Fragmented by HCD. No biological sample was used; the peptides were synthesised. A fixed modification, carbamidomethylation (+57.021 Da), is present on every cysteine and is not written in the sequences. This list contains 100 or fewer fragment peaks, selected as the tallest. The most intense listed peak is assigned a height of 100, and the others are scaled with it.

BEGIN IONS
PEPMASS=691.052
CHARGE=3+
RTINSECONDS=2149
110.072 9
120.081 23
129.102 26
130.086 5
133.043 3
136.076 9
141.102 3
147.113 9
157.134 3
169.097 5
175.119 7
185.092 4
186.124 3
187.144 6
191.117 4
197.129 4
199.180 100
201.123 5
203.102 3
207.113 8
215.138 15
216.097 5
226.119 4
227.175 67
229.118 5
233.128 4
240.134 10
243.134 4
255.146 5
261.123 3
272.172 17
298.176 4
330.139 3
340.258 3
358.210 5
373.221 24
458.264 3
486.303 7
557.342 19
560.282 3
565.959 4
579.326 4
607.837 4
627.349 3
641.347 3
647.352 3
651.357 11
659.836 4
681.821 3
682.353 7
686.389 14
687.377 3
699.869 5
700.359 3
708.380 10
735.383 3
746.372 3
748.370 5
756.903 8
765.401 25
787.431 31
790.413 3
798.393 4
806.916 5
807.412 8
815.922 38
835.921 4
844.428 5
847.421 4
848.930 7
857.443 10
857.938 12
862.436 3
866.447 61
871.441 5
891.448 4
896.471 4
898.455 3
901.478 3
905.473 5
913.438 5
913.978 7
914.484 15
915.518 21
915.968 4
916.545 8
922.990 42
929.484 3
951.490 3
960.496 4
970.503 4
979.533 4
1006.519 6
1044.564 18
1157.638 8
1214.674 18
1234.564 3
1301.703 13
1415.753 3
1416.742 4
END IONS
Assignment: LLLTTNNSGLEKTEAITPR
Probability: 99%
Calculated mass: 2070.1321 Da; Residues the ladder does not order: none
Fragment annotation:
m/z 175.12: y1
m/z 185.09: TT-H2O internal
m/z 187.14: LT-CO internal
m/z 197.13: LT-H2O internal
m/z 199.18: a2
m/z 203.10: TT internal
m/z 215.14: LT internal
m/z 216.10: TN internal
m/z 227.18: b2
m/z 243.13: LE internal
m/z 255.15: y2-NH3
m/z 272.17: y2
m/z 330.14: TNN internal
m/z 340.26: b3
m/z 373.22: y3
m/z 458.26: y8(2+)
m/z 486.30: y4
m/z 557.34: y5
m/z 579.33: y10(2+)
m/z 607.84: y11(2+)
m/z 651.36: y12(2+)
m/z 686.39: y6
m/z 699.87: y13-NH3(2+)
m/z 708.38: y13(2+)
m/z 765.40: y14(2+)
m/z 787.43: y7
m/z 806.92: y15-H2O(2+)
m/z 807.41: y15-NH3(2+)
m/z 815.92: y15(2+)
m/z 857.44: y16-H2O(2+)
m/z 857.94: y16-NH3(2+)
m/z 866.45: y16(2+)
m/z 896.47: b9-H2O
m/z 913.98: y17-H2O(2+)
m/z 914.48: b9
m/z 915.52: y8
m/z 922.99: y17(2+)
m/z 979.53: y18(2+)
m/z 1044.56: y9
m/z 1157.64: y10
m/z 1214.67: y11
m/z 1301.70: y12
m/z 1415.75: y13